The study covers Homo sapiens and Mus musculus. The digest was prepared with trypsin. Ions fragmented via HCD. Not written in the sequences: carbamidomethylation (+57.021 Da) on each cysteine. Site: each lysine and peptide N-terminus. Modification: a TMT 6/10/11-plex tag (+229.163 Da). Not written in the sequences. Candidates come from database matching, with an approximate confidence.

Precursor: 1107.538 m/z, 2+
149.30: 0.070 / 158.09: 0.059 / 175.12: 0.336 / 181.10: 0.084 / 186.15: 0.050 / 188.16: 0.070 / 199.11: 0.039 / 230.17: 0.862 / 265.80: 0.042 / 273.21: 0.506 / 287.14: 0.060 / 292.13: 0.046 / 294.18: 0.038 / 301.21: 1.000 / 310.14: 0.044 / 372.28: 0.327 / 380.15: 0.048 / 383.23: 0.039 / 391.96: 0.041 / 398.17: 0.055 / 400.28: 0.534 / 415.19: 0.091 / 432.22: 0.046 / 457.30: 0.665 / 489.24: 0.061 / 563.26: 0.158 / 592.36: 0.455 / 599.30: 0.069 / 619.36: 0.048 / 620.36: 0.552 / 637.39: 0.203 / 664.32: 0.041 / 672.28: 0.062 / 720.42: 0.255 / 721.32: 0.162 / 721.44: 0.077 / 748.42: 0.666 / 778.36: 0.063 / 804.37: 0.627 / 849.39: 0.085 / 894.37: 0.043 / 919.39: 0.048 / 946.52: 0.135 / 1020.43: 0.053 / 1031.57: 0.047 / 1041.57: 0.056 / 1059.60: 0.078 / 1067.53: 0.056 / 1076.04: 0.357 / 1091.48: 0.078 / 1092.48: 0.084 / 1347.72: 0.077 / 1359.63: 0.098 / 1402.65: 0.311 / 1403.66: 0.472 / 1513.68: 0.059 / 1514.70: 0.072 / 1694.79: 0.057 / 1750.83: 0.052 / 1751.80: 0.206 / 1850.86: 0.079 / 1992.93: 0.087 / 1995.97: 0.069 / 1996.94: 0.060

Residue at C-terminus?
Arginine [R].

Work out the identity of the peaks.
y1 +R 175.12 | y3 +QE 432.22 | y4 +M 563.26 | y6 +GT 721.32 | b1 +A 301.21 | b2 +V 400.28 | b3 +G 457.30 | b4 +Y 620.36 | b5 +Q 748.42 | b7 +PT 946.52 | b8 +L 1059.60 | y1-NH3 158.09 | y2-NH3 287.14 | y3-NH3 415.19 | y7-CH4SO 804.37 | y8-CH4SO 919.39 | y10-CH4SO 1091.48 | y13-CH4SO 1402.65 | a1 273.21 | a2 372.28 | a4 592.36 | a5 720.42 | PT-H2O internal 181.10 | PT internal 199.11 | YQ internal 292.13 | PTLA internal 383.23 | PTLATD internal 599.30 | whole tag 230.17 | y10-CH4SO isotope 1092.48 | y13-CH4SO isotope 1403.66

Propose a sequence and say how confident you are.
AVGYQPTLATDM(ox)GTMQER
Probability: 99%
Could also be: none found

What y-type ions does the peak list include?
y1, y3, y4 and y6.